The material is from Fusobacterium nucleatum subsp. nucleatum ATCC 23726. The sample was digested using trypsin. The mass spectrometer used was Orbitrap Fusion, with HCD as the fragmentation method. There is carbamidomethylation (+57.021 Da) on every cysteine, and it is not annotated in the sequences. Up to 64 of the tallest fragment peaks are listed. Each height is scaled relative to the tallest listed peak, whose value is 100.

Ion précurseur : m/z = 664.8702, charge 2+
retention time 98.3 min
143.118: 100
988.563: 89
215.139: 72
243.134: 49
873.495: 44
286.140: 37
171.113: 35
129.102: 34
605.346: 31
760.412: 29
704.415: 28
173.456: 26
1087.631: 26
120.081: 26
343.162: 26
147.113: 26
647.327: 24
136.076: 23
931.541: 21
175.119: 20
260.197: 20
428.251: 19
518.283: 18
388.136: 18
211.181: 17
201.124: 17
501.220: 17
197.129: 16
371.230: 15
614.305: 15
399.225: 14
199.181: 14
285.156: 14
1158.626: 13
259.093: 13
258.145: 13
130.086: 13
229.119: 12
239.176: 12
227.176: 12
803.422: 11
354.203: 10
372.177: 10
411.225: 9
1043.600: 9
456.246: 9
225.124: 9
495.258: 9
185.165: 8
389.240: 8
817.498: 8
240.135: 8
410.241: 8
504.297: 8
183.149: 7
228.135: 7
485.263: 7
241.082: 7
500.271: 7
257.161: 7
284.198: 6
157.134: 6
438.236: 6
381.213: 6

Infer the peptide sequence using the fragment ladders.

A neutral mass of 1327.726 Da follows from the precursor at m/z 664.8702 with charge 2+.

The y series goes from the C-terminus, and its starting value is water plus a proton (19.018):
y1 147.113: +128.095 = K
y2 260.197: +113.084 = L/I
y3 389.240: +129.043 = E
y4 518.283: +129.043 = E
y5 647.327: +129.044 = E
y6 760.412: +113.085 = L/I
y7 873.495: +113.083 = L/I
y9 1043.600: +170.105 = possibly A + V, or G + L/I
y10 1158.626: +115.026 = D
From the last y ion up to MH+: 170.11 = possibly A + V, or G + L/I

b series (read from the N-terminus; start 1.007, a proton):
b2 171.113: +170.106 = possibly A + V, or G + L/I
b3 286.140: +115.027 = D
b4 343.162: +57.022 = G
b5 456.246: +113.084 = L/I

From these steps alone: <170.106>DGLLLEEELK. I and L are not distinguished.

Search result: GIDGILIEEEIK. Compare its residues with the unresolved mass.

GI weighs 170.106, for the gap of 170.106.
Its calculated mass is 1327.723 Da, and the precursor gives 1327.726.

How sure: very high, 99%
Identified fragments: 129.102 [y1-H2O]; 130.086 [y1-NH3]; 143.118 [a2]; 147.113 [y1]; 171.113 [b2]; 258.145 [a3]; 260.197 [y2]; 284.198 [internal GIL]; 286.140 [b3]; 343.162 [b4]; 371.230 [y3-H2O]; 372.177 [internal IEE]; 388.136 [internal EEE]; 389.240 [y3]; 428.251 [a5]; 438.236 [b5-H2O]; 456.246 [b5]; 485.263 [internal LIEE]; 500.271 [y4-H2O]; 501.220 [internal IEEE]; 518.283 [y4]; 647.327 [y5]; 760.412 [y6]; 873.495 [y7]; 1043.600 [y9]; 1158.626 [y10]
Probable second peptide in the scan: ELVGGGLVTVMVR, 2+, precursor 665.38. Ions: 175.119 [y1]; 243.134 [b2]; 399.225 [b4]; 504.297 [y4]; 605.346 [y5]; 704.415 [y6]; 817.498 [y7]; 931.541 [y9]; 988.563 [y10]; 1087.631 [y11]